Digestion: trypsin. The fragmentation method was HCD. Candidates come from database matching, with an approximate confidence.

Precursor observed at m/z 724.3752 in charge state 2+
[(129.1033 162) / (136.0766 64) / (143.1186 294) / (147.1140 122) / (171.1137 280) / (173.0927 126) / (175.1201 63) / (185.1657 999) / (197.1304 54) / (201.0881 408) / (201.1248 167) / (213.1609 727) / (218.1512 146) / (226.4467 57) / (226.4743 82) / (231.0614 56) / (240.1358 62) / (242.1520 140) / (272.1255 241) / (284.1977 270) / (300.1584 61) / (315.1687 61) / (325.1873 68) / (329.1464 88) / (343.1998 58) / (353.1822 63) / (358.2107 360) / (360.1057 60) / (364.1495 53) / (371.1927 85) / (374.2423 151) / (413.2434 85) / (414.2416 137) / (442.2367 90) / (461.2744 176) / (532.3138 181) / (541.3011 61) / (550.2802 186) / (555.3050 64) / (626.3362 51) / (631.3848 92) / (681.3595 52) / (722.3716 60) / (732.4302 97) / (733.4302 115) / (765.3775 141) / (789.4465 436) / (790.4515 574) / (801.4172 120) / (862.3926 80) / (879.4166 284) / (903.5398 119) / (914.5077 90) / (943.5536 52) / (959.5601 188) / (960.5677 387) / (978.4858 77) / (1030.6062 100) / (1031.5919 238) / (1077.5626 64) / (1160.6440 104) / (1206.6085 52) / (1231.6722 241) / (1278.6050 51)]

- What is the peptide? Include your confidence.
  1. AVAEYLSQDLPNK (secure, 99%)

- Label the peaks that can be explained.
  147.1140 = y1, 358.2107 = y3, 801.4172 = y7, 914.5077 = y8, 1077.5626 = y9, 1206.6085 = y10, 171.1137 = b2, 242.1520 = b3, 371.1927 = b4, 129.1033 = y1-H2O, 353.1822 = b4-H2O, 143.1186 = a2, 343.1998 = a4, 136.0766 = immonium Y